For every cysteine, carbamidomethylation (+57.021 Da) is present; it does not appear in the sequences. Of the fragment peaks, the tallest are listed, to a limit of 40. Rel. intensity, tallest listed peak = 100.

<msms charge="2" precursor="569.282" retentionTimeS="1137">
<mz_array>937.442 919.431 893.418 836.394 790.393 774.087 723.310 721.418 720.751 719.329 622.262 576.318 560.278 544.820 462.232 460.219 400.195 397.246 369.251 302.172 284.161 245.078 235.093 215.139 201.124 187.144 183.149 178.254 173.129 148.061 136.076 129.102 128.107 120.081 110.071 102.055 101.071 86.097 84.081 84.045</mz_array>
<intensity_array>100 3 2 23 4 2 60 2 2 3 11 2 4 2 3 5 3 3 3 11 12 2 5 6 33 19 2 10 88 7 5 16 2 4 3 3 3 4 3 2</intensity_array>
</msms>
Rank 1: TVTITCRASE
ID confidence: secure, 99%
Close rivals: nothing close
Modified residues: only the fixed ones
Share of listed intensity explained: 84%
Residues the ladder does not order: T1-V2, R7-A8
Assigned peaks: immonium E-H2O (84.045) | immonium L/I (86.097) | immonium E (102.055) | y1+ (148.061) | a2+ (173.129) | int TI-CO (187.144) | b2+ (201.124) | int TI (215.139) | y2+ (235.093) | b3-H2O+ (284.161) | b3+ (302.172) | b4-H2O+ (397.246) | y8-H2O++ (460.219) | y4+ (462.232) | prec-H2O++ (560.278) | y5+ (622.262) | y6+ (723.310) | y7+ (836.394) | y8-H2O+ (919.431) | y8+ (937.442)

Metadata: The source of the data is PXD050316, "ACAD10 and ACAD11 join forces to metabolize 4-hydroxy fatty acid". Sample source (organism): Homo sapiens. Conditions of this sample: material: cell lysate affinity pull-down; extract: anti-HA pull-down. The peptides result from digestion with Glu-C. MS2 spectra: HCD, acquired on Orbitrap Fusion Lumos.